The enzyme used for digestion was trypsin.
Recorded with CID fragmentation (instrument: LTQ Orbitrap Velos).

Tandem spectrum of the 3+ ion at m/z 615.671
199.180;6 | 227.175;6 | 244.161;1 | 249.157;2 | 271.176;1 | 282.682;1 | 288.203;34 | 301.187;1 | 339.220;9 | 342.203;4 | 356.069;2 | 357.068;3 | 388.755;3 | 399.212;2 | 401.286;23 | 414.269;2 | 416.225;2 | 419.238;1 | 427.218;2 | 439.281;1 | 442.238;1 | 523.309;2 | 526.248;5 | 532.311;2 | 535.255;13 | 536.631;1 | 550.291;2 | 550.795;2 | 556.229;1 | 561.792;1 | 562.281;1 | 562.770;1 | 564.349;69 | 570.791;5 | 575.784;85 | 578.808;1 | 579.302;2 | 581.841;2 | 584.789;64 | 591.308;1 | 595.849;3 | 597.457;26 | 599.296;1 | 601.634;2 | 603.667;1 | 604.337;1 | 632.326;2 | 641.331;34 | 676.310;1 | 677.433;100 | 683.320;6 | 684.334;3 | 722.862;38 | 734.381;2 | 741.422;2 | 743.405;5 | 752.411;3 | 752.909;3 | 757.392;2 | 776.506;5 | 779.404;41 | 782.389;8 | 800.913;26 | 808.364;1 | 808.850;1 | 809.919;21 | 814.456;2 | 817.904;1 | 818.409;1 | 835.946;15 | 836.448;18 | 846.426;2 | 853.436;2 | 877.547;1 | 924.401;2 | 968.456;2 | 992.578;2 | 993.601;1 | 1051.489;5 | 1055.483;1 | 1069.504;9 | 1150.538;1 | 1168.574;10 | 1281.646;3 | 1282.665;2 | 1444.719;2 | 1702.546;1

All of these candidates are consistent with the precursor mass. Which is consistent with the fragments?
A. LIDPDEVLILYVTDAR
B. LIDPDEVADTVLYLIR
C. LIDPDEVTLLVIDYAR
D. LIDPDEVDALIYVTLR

Pick B, LIDPDEVADTVLYLIR.

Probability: 99%
Labelled peaks: 677.433 (y5) | 564.349 (y4) | 288.203 (y2) | 800.913 (y14-H2O 2+) | 401.286 (y3) | 809.919 (y14 2+) | 1168.574 (b11) | 1069.504 (b10) | 339.220 (y5 2+) | 782.389 (b7) | 683.320 (b6) | 227.175 (b2) | 199.180 (a2) | 743.405 (y13-H2O 2+) | 776.506 (y6) | 1051.489 (b10-H2O) | 342.203 (b3) | 1281.646 (b12) | 752.909 (y13 2+ isotope) | 752.411 (y13 2+) | 388.755 (y6 2+) | 968.456 (b9) | 1444.719 (b13) | 532.311 (y9 2+) | 581.841 (y10 2+) | 523.309 (y9-H2O 2+) | 853.436 (b8) | 992.578 (y8) | 439.281 (y7 2+) | 271.176 (y2-NH3) | 282.682 (y4 2+) | 877.547 (y7)